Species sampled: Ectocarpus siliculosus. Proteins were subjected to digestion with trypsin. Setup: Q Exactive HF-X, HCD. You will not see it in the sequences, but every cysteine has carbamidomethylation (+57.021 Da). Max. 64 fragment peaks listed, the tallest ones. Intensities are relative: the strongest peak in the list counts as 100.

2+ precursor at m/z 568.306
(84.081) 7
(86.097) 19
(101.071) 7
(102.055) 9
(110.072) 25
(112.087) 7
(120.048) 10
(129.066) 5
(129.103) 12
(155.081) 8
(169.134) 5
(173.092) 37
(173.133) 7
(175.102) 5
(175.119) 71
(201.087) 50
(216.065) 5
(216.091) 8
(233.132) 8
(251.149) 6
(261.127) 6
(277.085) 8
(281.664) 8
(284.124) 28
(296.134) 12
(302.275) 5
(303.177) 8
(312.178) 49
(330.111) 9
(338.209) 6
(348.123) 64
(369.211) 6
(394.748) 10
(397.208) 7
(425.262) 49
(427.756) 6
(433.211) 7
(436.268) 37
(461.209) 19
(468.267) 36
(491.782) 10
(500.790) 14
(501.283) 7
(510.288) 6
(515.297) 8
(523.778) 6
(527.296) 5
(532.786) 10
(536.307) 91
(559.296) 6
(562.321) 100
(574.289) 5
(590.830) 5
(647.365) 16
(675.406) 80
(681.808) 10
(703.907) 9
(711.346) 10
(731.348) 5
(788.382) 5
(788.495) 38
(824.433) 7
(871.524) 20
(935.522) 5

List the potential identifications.
1) AEM[Oxidation]ILHLHR (99%)

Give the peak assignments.
m/z 562.321: y4
m/z 536.307: parent-CH4SO++
m/z 675.406: y5
m/z 175.119: y1
m/z 348.123: b3
m/z 201.087: b2
m/z 312.178: y2
m/z 425.262: y3
m/z 788.495: y6
m/z 173.092: a2
m/z 436.268: y7-CH4SO++
m/z 468.267: y7++
m/z 284.124: b3-CH4SO
m/z 110.072: H immonium
m/z 871.524: y7-CH4SO
m/z 86.097: L/I immonium
m/z 461.209: b4
m/z 500.790: y8-CH4SO++
m/z 711.346: b6
m/z 532.786: y8++
m/z 394.748: y6++
m/z 102.055: E immonium
m/z 330.111: b3-H2O
m/z 233.132: M[Oxidation]I-CO internal
m/z 281.664: y4++
m/z 277.085: EM[Oxidation] internal
m/z 433.211: a4
m/z 824.433: b7
m/z 112.087: R-NH3 immonium
m/z 397.208: b4-CH4SO
m/z 261.127: M[Oxidation]I internal
m/z 251.149: LH internal
m/z 523.778: y8-H2O++
m/z 338.209: y5++
m/z 559.296: parent-H2O++
m/z 935.522: y7
m/z 574.289: b5

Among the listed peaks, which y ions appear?
y1, y2, y3, y4, y5, y6, y7 and y8.

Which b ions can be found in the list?
b2, b3, b4, b5, b6 and b7.

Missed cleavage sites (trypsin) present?
None were missed.